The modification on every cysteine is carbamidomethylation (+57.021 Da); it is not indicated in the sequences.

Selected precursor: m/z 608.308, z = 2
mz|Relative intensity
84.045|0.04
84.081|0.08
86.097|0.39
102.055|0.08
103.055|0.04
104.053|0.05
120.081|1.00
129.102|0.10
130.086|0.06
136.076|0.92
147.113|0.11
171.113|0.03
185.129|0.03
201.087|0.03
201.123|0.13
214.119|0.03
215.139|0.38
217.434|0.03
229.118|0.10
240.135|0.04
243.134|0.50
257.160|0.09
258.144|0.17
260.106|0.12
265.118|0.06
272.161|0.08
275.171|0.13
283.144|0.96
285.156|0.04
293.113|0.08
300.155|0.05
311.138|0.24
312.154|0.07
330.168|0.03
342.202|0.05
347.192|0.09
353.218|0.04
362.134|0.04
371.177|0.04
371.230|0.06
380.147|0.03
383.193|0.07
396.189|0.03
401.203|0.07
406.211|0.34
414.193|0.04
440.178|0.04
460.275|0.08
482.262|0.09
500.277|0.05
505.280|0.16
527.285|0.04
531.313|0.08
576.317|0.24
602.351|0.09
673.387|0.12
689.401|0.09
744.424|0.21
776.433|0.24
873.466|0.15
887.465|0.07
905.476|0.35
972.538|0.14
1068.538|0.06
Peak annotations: 84.045: immonium E-H2O, 84.081: immonium K-NH3, 86.097: immonium L/I, 102.055: immonium E, 104.053: immonium M, 120.081: immonium F, 129.102: y1-H2O, 130.086: y1-NH3, 136.076: immonium Y, 147.113: y1, 171.113: internal AV, 185.129: internal IA, 201.123: internal SI, 257.160: y2-H2O, 258.144: y2-NH3, 260.106: internal MQ, 265.118: internal YE-CO, 272.161: internal SIA, 275.171: y2, 283.144: a2, 293.113: internal YE, 311.138: b2, 312.154: internal ESI-H2O, 330.168: internal ESI, 362.134: internal YES-H2O, 371.230: internal SIAV, 380.147: internal YES, 401.203: internal ESIA, 406.211: y3, 440.178: b3, 505.280: y4, 576.317: y5, 689.401: y6, 776.433: y7, 887.465: y8-H2O, 905.476: y8, 1068.538: y9
Interpretation: FYESIAVMQK
Conf.: 99%
Other possibilities: none
Modified residues: none | Formula: C56H86N12O16S | Calculated mass: 1214.6005 Da | Intensity explained: 72% | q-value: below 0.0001 | Source protein: Malonyl CoA-acyl carrier protein transacylase (fabD, Q8CWW8) | Species: Streptococcus mutans | Order taken from the database: none

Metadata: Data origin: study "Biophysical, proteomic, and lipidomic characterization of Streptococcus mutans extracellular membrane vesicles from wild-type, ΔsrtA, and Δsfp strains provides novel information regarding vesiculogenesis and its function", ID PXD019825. Organism: Streptococcus mutans serotype C. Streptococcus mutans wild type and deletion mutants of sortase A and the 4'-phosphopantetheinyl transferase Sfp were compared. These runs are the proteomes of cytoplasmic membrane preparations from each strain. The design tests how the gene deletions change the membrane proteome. For digestion, trypsin was used. Instrument for these spectra: Q Exactive HF.